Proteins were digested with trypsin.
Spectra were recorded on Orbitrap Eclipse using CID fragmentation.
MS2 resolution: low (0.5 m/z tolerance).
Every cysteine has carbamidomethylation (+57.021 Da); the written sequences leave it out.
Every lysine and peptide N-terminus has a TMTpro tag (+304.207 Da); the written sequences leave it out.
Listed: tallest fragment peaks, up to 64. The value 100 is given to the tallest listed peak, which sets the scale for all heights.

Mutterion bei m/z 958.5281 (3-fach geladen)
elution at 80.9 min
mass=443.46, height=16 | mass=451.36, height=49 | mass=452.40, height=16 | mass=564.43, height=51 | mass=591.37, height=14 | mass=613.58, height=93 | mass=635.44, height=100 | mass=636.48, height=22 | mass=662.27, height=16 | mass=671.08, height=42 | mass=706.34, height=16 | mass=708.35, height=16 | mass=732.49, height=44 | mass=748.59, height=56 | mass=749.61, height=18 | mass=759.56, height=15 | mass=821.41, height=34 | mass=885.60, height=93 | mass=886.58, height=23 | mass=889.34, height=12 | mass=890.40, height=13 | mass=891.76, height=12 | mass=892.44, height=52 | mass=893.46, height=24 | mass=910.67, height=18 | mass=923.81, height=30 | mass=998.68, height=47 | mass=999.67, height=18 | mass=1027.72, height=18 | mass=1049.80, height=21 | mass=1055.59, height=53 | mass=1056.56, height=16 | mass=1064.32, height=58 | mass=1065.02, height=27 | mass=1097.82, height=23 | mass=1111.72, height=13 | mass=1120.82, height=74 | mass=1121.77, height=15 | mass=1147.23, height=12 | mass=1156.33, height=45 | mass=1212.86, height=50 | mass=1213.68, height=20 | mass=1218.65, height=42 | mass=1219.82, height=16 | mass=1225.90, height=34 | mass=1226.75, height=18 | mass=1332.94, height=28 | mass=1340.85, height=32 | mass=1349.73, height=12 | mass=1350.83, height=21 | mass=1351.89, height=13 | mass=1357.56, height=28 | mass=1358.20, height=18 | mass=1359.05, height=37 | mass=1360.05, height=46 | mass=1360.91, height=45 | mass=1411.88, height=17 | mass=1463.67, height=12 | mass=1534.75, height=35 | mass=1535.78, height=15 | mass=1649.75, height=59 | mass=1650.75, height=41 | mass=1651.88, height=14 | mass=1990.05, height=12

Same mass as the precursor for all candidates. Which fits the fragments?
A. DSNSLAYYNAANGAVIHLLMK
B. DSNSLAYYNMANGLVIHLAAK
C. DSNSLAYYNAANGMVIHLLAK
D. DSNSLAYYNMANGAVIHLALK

DSNSLAYYNMANGAVIHLALK, listed as D. b and y ions matched to peaks: 7 for A, 12 for B, 13 for C and 19 for D.

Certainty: 90%
Peaks accounted for:
- 443.46: y5 2+
- 451.36: y1
- 452.40: y1 13C
- 564.43: y2
- 613.58: y9 2+
- 635.44: y3
- 636.48: y3 13C
- 706.34: y11 2+
- 708.35: b4
- 732.49: b10 2+
- 748.59: y4
- 749.61: y4 13C
- 821.41: b5
- 885.60: y5
- 886.58: y5 13C
- 889.34: b14 2+
- 892.44: b6
- 893.46: b6 13C
- 998.68: y6
- 999.67: y6 13C
- 1055.59: b7
- 1056.56: b7 13C
- 1097.82: y7
- 1218.65: b8
- 1219.82: b8 13C
- 1225.90: y9
- 1226.75: y9 13C
- 1463.67: b10
- 1534.75: b11
- 1535.78: b11 13C